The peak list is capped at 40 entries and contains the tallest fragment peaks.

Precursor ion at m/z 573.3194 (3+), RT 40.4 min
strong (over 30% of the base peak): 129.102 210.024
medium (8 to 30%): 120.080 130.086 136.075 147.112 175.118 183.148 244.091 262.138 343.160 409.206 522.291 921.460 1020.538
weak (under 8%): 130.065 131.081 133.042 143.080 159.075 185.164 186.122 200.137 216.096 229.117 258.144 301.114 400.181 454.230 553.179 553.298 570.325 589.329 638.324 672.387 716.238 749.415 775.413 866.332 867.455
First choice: KVENVKVGDQVLFDK
Posterior probability: 99%
Close rivals: none
Error: -2.7 ppm
Backbone bonds with an ion: 8 of 14
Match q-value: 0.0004
Source protein: Co-chaperonin GroES (groS, A0A0K2GAU8)
Protein positions: 58-72
Species: Nitrospira moscoviensis
Residues whose order the peaks leave open: K1-V5, G8-D9, Q10-V11
Fragment matches: {"y1-H2O": 129.102, "y1": 147.112, "F immonium": 120.080, "y8": 921.460, "y3": 409.206, "y1-NH3": 130.086, "y2": 262.138, "internal VEN": 343.160, "y9": 1020.538, "y4": 522.291, "b5-NH3": 553.298, "b5": 570.325, "internal GDQ": 301.114, "b4-NH3": 454.230, "internal VGDQ": 400.181, "y6": 749.415}

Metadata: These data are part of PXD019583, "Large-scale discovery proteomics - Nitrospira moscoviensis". Organism: Nitrospira moscoviensis. The sample: run type: fraction series; strain: M-1; genome: NZ_CP011801.1; material: cells; medium: NOB mineral salts medium with nitrite; setting: membrane bioreactor, steady state; extract: soluble protein fraction, high pH reversed-phase fractionated; fraction: high pH fraction 3. The peptides result from digestion with trypsin. Instrument of acquisition: Q Exactive.